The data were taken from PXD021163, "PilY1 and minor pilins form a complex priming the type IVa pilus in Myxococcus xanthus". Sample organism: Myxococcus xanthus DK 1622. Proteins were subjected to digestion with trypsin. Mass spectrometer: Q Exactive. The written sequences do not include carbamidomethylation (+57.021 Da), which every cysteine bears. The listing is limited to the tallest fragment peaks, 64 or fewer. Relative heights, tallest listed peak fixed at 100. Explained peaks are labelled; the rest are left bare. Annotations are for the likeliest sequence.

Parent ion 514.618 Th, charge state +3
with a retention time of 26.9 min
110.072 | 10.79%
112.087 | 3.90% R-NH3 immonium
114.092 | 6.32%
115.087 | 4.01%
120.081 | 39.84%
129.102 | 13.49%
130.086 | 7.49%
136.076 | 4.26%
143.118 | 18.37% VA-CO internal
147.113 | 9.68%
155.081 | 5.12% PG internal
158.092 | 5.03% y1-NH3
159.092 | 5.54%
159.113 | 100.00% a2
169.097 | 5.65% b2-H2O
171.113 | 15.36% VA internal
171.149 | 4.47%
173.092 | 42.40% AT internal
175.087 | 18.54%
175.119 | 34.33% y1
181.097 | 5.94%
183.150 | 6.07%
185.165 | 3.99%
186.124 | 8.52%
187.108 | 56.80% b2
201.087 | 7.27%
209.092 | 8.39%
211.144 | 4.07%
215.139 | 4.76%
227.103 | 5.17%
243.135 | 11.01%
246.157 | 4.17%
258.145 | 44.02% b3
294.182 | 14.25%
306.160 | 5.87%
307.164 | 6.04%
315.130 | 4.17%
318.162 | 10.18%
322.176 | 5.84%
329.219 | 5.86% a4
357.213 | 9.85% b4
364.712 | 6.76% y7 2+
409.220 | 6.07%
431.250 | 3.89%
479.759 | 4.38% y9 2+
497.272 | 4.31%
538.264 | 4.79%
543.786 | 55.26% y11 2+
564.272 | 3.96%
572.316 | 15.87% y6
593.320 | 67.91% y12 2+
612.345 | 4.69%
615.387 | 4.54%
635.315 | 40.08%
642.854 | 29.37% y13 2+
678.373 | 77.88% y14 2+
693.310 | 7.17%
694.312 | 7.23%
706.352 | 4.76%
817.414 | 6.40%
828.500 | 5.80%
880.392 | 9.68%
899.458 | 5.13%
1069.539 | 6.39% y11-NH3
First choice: SVAVVGATERPGSVGR, firm, 99%
Modifications: none
Molecular formula: C64H112N22O22
Calculated mass: 1540.8322 Da
Matched intensity: 63%
Source protein: Acetyltransferase, GNAT family (MXAN_4576, Q1D3M9)
Residues: 39-54